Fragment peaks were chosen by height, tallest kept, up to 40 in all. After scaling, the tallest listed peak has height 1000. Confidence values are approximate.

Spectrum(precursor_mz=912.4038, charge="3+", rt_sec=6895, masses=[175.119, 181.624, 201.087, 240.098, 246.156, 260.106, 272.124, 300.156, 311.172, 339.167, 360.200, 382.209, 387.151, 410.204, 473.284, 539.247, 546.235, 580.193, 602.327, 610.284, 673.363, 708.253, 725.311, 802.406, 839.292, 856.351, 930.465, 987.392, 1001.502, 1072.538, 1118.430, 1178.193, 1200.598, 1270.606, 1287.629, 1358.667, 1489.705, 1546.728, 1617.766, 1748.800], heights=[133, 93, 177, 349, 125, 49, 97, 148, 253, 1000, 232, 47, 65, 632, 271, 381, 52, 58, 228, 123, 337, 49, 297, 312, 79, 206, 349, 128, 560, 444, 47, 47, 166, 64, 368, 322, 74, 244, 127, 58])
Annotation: 175.119 (y1) | 201.087 (int. AE) | 240.098 (b2) | 246.156 (y2) | 260.106 (int. MAG) | 272.124 (int. AEA) | 300.156 (int. VAE) | 311.172 (a3) | 339.167 (b3) | 360.200 (y3) | 382.209 (a4) | 387.151 (int. AEAD) | 410.204 (b4) | 473.284 (y4) | 539.247 (b5) | 602.327 (y5) | 610.284 (b6) | 673.363 (y6) | 725.311 (b7) | 802.406 (y7) | 856.351 (b8) | 930.465 (y8) | 987.392 (b9) | 1001.502 (y9) | 1072.538 (y10) | 1118.430 (b10) | 1200.598 (y11) | 1270.606 (y12-17) | 1287.629 (y12) | 1358.667 (y13) | 1489.705 (y14) | 1546.728 (y15) | 1617.766 (y16) | 1748.800 (y17)
Likeliest peptide: (-17.03)-QQVAEADMMMAGMASQAAQEAELNAR - 0.99
Modified residues: cyclisation to pyroglutamate on the N-terminus | Mass error: +2.8 ppm | Explained intensity: 96% | Cleavages seen: 24 of 25 | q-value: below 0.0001 | Precursor neutral mass: 2734.190 Da

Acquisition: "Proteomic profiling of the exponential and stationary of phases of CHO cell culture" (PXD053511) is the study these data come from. Biological source: Cricetulus griseus. Recorded for this sample: strain: CHO-K1GS (non-antibody producing); material: cell pellet; medium: CD FortiCHO with 4 mM L-glutamine; treatment: cycloheximide before harvest; dose: 100 µg/ml for 5 min; time: 96 h (exponential phase). The proteins were cleaved with trypsin. MS/MS on Orbitrap Eclipse, fragmentation by HCD.